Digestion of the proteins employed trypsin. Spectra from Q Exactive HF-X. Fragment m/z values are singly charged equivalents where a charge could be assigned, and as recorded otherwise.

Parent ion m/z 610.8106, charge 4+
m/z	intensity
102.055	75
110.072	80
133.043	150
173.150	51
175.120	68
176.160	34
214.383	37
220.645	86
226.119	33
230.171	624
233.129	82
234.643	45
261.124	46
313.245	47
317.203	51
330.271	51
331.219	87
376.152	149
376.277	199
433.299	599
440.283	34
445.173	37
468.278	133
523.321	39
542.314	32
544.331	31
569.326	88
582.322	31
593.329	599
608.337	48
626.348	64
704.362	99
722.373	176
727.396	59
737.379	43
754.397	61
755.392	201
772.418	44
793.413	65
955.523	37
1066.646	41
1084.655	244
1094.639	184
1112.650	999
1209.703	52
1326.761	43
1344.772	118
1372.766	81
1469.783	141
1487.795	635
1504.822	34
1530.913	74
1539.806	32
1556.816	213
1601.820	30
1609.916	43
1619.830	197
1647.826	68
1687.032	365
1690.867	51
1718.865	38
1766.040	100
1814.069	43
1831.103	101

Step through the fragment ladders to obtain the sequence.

At charge 4+, a precursor m/z of 610.8106 gives a neutral mass of 2439.213 Da.

Start at 19.018 (water plus a proton) and follow the y series from the C-terminus:
y1 376.277: +357.259 = K(+229.16)
y2 433.299: +57.022 = G
y3 593.329: +160.030 = C(+57.02)
y4 722.373: +129.044 = E
y5 793.413: +71.040 = A
Taking the last y ion from MH+ leaves 1646.81 = an open gap

b series, reading in from the N-terminus, initial value a proton (1.007):
b1 331.219: +330.212 = T with the terminal +229.16
b2 468.278: +137.059 = H
b3 569.326: +101.048 = T
b4 626.348: +57.022 = G
b5 755.392: +129.044 = E
b6 1112.650: +357.258 = K(+229.16)
b7 1209.703: +97.053 = P
b8 1372.766: +163.063 = Y
b9 1487.795: +115.029 = D
b10 1647.826: +160.031 = C(+57.02)
b11 1718.865: +71.039 = A

The peptide matched here is (tmt)-THTGEK(tmt)PYDC(cam)AEC(cam)GK(tmt); its mass is calculated as 2439.213 Da.

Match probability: 99%
Fragment matches: y1 at 376.277; y2 at 433.299; y3 at 593.329; y4 at 722.373; y5 at 793.413; b1 at 331.219; b2 at 468.278; b2²⁺ at 234.643; b3 at 569.326; b4 at 626.348; b5 at 755.392; b6 at 1112.650; b7 at 1209.703; b8 at 1372.766; b9 at 1487.795; b10 at 1647.826; b11 at 1718.865; y4-H2O at 704.362; b4-H2O at 608.337; b5-H2O at 737.379; b6-H2O at 1094.639; b9-H2O at 1469.783; a2 at 440.283; a5 at 727.396; a6 at 1084.655; a8 at 1344.772; a10 at 1619.830; a11 at 1690.867; int(PY-CO) at 233.129; int(PY) at 261.124; int(PYD) at 376.152; int(GEK(tmt)) at 544.331; immonium E at 102.055; immonium H at 110.072; immonium C(cam) at 133.043; intact tag at 230.171